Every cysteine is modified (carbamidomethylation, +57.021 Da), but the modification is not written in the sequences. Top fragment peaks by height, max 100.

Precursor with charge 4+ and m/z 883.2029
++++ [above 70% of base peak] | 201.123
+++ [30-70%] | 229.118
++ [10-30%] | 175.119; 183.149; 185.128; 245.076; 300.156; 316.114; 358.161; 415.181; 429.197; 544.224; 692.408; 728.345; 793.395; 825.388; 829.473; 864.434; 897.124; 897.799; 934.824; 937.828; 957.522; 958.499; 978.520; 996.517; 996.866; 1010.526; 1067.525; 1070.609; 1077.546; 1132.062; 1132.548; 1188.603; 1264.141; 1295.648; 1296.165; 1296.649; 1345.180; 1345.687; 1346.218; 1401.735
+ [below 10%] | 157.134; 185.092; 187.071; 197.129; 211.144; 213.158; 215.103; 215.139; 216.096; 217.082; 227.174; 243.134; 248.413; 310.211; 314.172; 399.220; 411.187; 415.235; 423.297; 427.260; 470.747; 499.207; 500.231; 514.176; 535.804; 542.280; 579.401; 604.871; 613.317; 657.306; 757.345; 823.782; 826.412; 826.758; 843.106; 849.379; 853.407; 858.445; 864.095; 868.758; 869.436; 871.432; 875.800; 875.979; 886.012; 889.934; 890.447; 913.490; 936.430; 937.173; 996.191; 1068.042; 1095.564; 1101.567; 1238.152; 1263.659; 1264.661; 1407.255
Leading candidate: DLADELALVDVIEDKLKGEM[Oxidation]MDLQHGSLFLR, 55%; DLADELALVDVIEDKLKGEMM[Oxidation]DLQHGSLFLR, 45%
Localization is not certain.
From protein: L-lactate dehydrogenase A chain (LDHA, P00338)
Location: 43-73
Species: Homo sapiens
Neutral mass: 3528.782 Da
Interpreted peaks for the first candidate: [(157.134, "int LA-CO"), (175.119, "y1"), (185.128, "int LA"), (187.071, "int AD"), (201.123, "a2"), (213.158, "int LV"), (215.103, "int VD"), (215.139, "int EL-CO"), (217.082, "int DE-CO"), (229.118, "b2"), (243.134, "int EL"), (245.076, "int DE"), (300.156, "b3"), (314.172, "int ELA"), (316.114, "int ADE"), (358.161, "int DEL"), (399.220, "int ALVD"), (415.181, "b4"), (415.235, "y7++"), (429.197, "int LADE"), (470.747, "y8-NH3++"), (535.804, "y9++"), (544.224, "b5"), (657.306, "b6"), (692.408, "y6"), (728.345, "b7"), (793.395, "y14-CH4SO++"), (825.388, "y14++"), (829.473, "y7"), (864.095, "y22+++"), (897.124, "y23+++"), (934.824, "y24+++"), (957.522, "y8"), (958.499, "y25+++"), (996.191, "y26+++"), (996.517, "y26+++ isotope"), (1067.525, "y18++"), (1070.609, "y9"), (1077.546, "y28+++"), (1132.062, "y19++"), (1188.603, "y20++"), (1238.152, "y21++"), (1263.659, "y22-CH4SO++"), (1295.648, "y22++"), (1345.180, "y23++"), (1345.687, "y23++ isotope"), (1401.735, "y24++")]

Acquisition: Sample origin: Homo sapiens. Sample conditions: material: monocyte culture supernatant (secretome); method: SDS-PAGE in-gel digest, nanoLC-MS/MS Q Exactive HCD, label-free. enzyme=trypsin. The fragments were produced by HCD.